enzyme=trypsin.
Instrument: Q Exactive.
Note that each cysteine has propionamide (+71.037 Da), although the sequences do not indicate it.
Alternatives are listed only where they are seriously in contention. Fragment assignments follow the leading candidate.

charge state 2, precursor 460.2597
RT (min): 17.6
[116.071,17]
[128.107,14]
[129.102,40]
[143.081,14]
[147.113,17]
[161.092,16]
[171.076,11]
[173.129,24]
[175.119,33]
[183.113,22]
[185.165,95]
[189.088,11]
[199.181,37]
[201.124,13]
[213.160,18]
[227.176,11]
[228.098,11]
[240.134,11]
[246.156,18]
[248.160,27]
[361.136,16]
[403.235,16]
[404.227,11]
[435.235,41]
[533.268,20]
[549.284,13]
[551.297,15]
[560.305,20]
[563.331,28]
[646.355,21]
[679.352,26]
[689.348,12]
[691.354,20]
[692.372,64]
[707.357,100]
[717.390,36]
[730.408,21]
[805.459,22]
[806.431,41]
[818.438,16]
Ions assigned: 147.113 is y1, 248.160 is y2, 549.284 is y5, 707.357 is y7, 806.431 is y8, 213.160 is b2, 129.102 is y1-H2O, 689.348 is y7-H2O, 185.165 is a2, 361.136 is internal-GTSD
Peptide: IVGTSDVTK
Certainty: very strong
Modifications: none
Formula: C39H70N10O15
Error: +2.9 ppm
Share of listed intensity explained: 37%
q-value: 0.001
Specificity: one end was not made by the enzyme
Stretches of unproven order: G3-T4, S5-V7